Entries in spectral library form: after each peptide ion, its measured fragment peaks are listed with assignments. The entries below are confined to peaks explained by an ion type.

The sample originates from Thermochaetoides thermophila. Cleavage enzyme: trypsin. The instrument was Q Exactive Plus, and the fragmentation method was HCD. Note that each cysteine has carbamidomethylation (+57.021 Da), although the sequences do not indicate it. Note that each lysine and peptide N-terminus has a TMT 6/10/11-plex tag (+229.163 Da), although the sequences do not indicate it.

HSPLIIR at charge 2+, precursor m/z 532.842
110.071 327 immonium H
158.092 87 y1-NH3
175.118 603 y1
230.170 999 intact tag
271.175 125 y2-NH3
332.702 166 b4++
339.234 65 a1
367.228 238 b1
454.259 182 b2
523.316 47 a3
523.838 74 precursor-H2O++
611.422 206 y5
636.402 52 a4
664.398 338 b4
698.455 350 y6
749.488 93 a5
777.481 353 b5
890.572 108 b6
Probability: 0.85

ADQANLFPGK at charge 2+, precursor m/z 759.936
120.081 43 immonium F
230.170 401 intact tag
273.212 44 a1
301.206 79 b1
376.274 289 y1
416.233 402 b2
433.295 47 y2
516.296 31 a3
530.349 999 y3
544.291 165 b3
587.335 45 a4
615.328 128 b4
677.417 311 y4
701.379 46 a5
729.371 297 b5
750.930 81 precursor-H2O++
751.424 290 precursor-NH3++
790.501 111 y5
814.461 119 a6
842.455 458 b6
904.545 114 y6
961.528 118 a7
972.500 37 b7-NH3
975.582 84 y7
989.523 587 b7
1086.617 57 y8-NH3
1103.639 114 y8
1143.601 34 b9
1218.664 66 y9
Probability: 0.99